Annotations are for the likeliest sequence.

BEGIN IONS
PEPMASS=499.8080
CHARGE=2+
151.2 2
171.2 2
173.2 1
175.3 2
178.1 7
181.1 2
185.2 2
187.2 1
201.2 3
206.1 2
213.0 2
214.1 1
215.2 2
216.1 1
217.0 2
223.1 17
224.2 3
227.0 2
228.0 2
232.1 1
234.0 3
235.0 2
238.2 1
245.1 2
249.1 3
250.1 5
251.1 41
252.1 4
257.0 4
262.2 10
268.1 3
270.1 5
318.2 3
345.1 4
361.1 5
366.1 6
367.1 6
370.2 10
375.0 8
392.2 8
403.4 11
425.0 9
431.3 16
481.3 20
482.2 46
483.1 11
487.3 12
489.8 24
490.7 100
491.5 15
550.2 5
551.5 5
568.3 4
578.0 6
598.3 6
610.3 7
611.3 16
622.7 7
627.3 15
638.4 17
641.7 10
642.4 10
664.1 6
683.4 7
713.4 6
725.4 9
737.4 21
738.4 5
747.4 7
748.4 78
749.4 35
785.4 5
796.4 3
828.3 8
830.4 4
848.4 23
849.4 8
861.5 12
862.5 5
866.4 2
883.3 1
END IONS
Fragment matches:
prec-H2O++	490.7
y6+	748.4
b2+	251.1
b7+	848.4
a2+	223.1
y5+	611.3
y7++	431.3
y7+	861.5
b3-H2O+	370.2
b7+ M+1	849.4
y7+ M+1	862.5
y2+	250.1
b7-H2O+	830.4
y1+	151.2
Call: HLHFTLVK[+4.0251] 0.99
Calculated monoisotopic mass: 997.6011 Da | Share of listed intensity explained: 42% | Cleavages seen: 5 of 7 | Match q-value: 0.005 | Precursor neutral mass: 997.601 Da | Stretches of unproven order: F4-L6

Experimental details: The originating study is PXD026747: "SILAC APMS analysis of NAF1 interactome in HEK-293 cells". organism=Homo sapiens. Conditions of this sample: strain: Flp-In T-REx 293; material: cells; time: 3 h induction. Digestion was done with trypsin. The instrument in this experiment was LTQ Orbitrap Elite. Fragment m/z values are accurate only to about 0.5.